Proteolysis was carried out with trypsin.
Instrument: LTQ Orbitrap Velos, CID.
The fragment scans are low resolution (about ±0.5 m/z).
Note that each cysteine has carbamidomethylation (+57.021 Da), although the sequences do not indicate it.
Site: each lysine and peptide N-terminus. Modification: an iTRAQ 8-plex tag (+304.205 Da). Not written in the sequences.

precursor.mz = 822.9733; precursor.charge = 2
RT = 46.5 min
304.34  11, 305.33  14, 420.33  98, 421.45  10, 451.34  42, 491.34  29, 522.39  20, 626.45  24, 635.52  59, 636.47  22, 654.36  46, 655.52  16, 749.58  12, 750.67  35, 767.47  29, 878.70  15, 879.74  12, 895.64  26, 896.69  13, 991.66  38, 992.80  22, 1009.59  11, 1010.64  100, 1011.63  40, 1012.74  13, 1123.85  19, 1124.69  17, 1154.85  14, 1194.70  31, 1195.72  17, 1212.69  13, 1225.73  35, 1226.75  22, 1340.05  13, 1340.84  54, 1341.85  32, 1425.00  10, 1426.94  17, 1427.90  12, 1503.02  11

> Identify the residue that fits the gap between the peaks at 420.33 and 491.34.
A difference of 71.01 is observed; it matches alanine (A), residue mass 71.04.

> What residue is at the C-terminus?
It is lysine (K).

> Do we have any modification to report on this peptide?
No, none to report.

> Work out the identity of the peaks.
m/z 1010.64: b6+
m/z 420.33: b1+
m/z 635.52: y3+
m/z 654.36: b3+
m/z 451.34: y1+
m/z 1011.63: b6+ 13C
m/z 991.66: y6+
m/z 1225.73: y8+
m/z 750.67: y4+
m/z 1194.70: b8+
m/z 767.47: b4+
m/z 491.34: b2+
m/z 895.64: b5+
m/z 626.45: a3+
m/z 992.80: y6+ 13C
m/z 1226.75: y8+ 13C
m/z 522.39: y2+
m/z 1195.72: b8+ 13C
m/z 655.52: b3+ 13C
m/z 878.70: y5+
m/z 1154.85: y7+
m/z 896.69: b5+ 13C
m/z 749.58: b4-H2O+
m/z 421.45: b1+ 13C

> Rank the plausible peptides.
1) DAYLQDLAK	99%

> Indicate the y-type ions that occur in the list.
y1, y2, y3, y4, y5, y6, y7 and y8.

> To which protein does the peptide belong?
Surfeit 6 (Surf6, Q5BJZ4, Rattus norvegicus), residues 8 to 16 (other genes whose proteins hold it: 1).

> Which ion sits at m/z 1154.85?
For m/z 1154.85, the assignment is y7+: the last 7 residues (YLQDLAK), charge 1+.